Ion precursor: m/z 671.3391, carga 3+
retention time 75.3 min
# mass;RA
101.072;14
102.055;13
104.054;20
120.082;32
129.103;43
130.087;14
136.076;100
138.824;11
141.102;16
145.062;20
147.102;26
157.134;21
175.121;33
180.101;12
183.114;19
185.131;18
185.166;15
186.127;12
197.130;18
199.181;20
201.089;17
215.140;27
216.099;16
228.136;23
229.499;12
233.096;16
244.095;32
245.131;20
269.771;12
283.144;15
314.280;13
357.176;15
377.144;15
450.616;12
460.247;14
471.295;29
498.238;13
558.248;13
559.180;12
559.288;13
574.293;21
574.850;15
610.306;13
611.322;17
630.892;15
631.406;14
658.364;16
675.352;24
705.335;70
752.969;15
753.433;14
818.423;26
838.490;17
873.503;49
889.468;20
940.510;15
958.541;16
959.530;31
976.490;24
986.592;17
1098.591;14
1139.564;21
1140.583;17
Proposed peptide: SGAPANLYVYSAIMNVGER
Estimated confidence: 99%
Lower-ranked matches: none found
Modifications: none
Chemical formula: C88H138N24O28S
Intensity explained: 36%
Cleavages seen: 12 of 18
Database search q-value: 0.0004
Species: Saccharomyces cerevisiae
Measured neutral mass: 2010.995 Da
Termini: one end was not made by the enzyme
Marked peaks:
  175.12 y1
  460.25 y4
  574.29 y5
  705.34 y6
  818.42 y7
  889.47 y8
  976.49 y9
  1139.56 y10
  145.06 b2
  216.10 b3
  498.24 b6
  611.32 b7
  283.14 internal-PAN
  559.29 internal-PANLY
  658.36 internal-PANLYV
  102.06 imm. E
  104.05 imm. M
  136.08 imm. Y

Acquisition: The sample is from Saccharomyces cerevisiae. Conditions of this sample: material: mitochondria; genotype: wild type; method: Orbitrap Exploris 480, DDA positive mode. Enzyme used for proteolysis: trypsin. The experiment used HCD for fragmentation.